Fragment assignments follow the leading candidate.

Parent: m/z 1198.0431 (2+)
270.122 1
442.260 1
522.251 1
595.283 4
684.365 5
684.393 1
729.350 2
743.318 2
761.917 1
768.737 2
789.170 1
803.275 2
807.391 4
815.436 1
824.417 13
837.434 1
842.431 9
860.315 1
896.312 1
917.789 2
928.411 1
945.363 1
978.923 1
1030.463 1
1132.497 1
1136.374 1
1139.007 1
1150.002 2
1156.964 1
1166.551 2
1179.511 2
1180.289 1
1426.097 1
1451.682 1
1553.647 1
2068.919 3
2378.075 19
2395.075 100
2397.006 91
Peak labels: 442.26 (b4), 595.28 (y4), 684.37 (b6), 824.42 (b8-H2O), 842.43 (b8), 928.41 (y7), 1132.50 (y19-H2O^2), 1553.65 (y12), 2395.08 (p)
Sequence: INTLNQGTPYDYSSVM(+15.99)QYER [90%]
Formula: C103H155N27O37S | Mass error: -3.4 ppm | Explained intensity: 47% | Bonds covered: 5 of 19 | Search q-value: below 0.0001 | Measured neutral mass: 2394.072 Da | Residues the ladder does not order: I1-L4, N5-Q6, G7-T8, P9-S13, S14-M16, Q17-R20

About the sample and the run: Protein cleavage by trypsin. The experiment used timsTOF Pro as its mass spectrometer.